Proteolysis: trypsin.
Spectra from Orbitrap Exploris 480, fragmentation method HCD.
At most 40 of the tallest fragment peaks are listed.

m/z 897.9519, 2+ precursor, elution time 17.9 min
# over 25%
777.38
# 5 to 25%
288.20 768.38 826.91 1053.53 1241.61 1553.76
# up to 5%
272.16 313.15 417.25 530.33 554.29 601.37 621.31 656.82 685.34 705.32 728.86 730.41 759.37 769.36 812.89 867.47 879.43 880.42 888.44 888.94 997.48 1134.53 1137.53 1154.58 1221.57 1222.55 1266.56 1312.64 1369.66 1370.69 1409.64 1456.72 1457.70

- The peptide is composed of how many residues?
  It has 18 residues.

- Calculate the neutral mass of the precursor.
  In daltons, 1793.889, from (m/z − 1.00728) × 2.

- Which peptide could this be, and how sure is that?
  AAVPSGASTGEHEAIELR
Assignment confidence: 99%
Alternative assignments: none

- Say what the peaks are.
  {"y(2)+": 288.20, "internal PSGA": 313.15, "y(3)+": 417.25, "y(4)+": 530.33, "b(7)+": 554.29, "y(5)+": 601.37, "y(11)++": 621.31, "y(12)++": 656.82, "y(13)++": 685.34, "y(14)++": 728.86, "y(6)+": 730.41, "y(15)-H2O++": 768.38, "y(15)++": 777.38, "y(16)++": 826.91, "y(7)+": 867.47, "parent-H2O++": 888.94, "y(9)+": 1053.53, "y(10)+": 1154.58, "y(11)+": 1241.61, "y(12)+": 1312.64, "y(13)+": 1369.66, "y(14)+": 1456.72, "y(15)+": 1553.76}

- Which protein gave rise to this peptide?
  Enolase (eno, Q1D401), residues 35 to 52.

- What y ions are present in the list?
  y2, y3, y4, y5, y6, y7, y9, y10, y11, y12, y13, y14, y15 and y16.

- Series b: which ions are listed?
  b7.

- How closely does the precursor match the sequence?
  Theoretical m/z = 897.9527, thus error = -0.9 ppm.